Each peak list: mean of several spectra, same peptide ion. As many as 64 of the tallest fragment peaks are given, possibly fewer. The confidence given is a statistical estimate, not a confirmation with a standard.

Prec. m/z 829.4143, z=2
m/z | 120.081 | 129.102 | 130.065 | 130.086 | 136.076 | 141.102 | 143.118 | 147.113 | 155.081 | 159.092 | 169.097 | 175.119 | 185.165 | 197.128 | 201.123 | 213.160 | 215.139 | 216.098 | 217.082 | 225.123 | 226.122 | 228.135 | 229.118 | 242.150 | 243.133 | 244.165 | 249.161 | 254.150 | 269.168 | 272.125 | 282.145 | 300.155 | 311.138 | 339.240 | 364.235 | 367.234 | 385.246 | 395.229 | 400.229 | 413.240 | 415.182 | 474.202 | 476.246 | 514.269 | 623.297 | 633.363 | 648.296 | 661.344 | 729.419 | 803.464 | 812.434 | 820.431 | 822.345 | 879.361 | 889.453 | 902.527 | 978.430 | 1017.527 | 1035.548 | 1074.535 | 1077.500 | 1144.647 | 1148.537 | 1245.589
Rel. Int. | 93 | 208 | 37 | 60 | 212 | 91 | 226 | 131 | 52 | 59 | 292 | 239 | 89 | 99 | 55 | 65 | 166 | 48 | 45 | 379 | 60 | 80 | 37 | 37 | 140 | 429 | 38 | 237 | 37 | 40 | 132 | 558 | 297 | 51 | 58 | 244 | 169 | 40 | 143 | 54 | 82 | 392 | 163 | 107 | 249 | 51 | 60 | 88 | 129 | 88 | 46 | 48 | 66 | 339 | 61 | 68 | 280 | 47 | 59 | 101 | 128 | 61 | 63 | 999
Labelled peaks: int PA-CO = 141.10, int PA = 169.10, y1 = 175.12, a2 = 215.14, b2-H2O = 225.12, b2-H2O 13C = 226.12, b2 = 243.13, b3-H2O = 282.15, b3 = 300.16, int PAVV = 367.23, a4 = 385.25, b4-H2O = 395.23, b4 = 413.24, y4 = 476.25, y12²⁺ = 623.30, y6 = 648.30, y7 = 822.35, y8 = 879.36, y9 = 978.43, y10 = 1077.50, y11 = 1148.54, y12 = 1245.59
First choice: ELGIPAVVGC(+71.04)GDATER (confidence 0.99)
Calculated monoisotopic mass: 1656.8141 Da; Intensity explained: 53%; Bond coverage: 11 of 15; From protein: Phosphoenolpyruvate synthase (ppsA, P23538); Position in protein: 428-443; Order not shown by the fragments: E1-L2, G11-D12, A13-E15

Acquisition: The sample is from Escherichia coli. Fragmentation by HCD.